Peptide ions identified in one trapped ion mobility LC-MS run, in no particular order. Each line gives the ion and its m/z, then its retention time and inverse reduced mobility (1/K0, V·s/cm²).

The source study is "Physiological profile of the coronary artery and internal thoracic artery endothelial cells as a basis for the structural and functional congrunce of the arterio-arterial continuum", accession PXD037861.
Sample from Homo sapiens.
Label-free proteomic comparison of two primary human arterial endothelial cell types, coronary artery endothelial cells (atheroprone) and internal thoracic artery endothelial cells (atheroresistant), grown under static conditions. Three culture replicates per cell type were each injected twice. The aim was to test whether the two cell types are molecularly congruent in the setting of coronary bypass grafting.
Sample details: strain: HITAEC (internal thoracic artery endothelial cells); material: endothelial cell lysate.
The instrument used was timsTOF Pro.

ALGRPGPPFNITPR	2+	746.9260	22.8	1.058
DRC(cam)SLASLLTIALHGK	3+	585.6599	38.7	0.908
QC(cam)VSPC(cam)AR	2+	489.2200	7.5	0.860
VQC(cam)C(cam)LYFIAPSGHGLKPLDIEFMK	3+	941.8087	37.0	1.050
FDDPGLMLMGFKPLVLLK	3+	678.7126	46.4	1.018
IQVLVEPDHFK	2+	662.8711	21.8	1.005
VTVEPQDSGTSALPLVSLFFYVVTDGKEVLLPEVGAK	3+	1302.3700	47.7	1.229
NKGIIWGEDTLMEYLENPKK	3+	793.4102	37.1	1.028
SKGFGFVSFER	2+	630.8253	24.5	0.987
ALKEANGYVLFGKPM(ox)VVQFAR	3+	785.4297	32.2	1.082
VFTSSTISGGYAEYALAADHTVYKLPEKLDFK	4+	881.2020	35.4	1.094
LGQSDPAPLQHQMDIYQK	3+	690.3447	21.1	0.900
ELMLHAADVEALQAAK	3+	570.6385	26.2	0.875
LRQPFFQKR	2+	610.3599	12.3	0.965
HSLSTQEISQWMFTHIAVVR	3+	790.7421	39.2	1.022
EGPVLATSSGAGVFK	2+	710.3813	22.7	1.023
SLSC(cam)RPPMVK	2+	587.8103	12.3	0.934
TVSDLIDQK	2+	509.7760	15.9	0.865
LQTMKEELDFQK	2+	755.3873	19.2	1.041
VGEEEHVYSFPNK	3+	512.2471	16.0	0.869
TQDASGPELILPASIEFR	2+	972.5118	36.8	1.169
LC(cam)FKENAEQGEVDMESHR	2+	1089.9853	17.0	1.232
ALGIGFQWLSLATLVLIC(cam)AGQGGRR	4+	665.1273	37.3	0.940
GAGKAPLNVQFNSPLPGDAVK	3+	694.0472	26.6	0.934
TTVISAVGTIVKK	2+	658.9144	23.1	1.038
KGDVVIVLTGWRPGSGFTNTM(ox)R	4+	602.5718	30.4	0.904
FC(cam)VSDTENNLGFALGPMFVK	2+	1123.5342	41.0	1.258
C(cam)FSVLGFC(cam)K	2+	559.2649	28.3	0.890
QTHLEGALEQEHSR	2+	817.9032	10.6	1.102
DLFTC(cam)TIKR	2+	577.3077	19.7	0.917
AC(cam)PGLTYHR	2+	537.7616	10.2	0.889
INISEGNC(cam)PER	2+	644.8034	12.1	0.936
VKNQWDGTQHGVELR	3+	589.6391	13.9	0.900
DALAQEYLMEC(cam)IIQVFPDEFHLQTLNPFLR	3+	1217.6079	47.3	1.206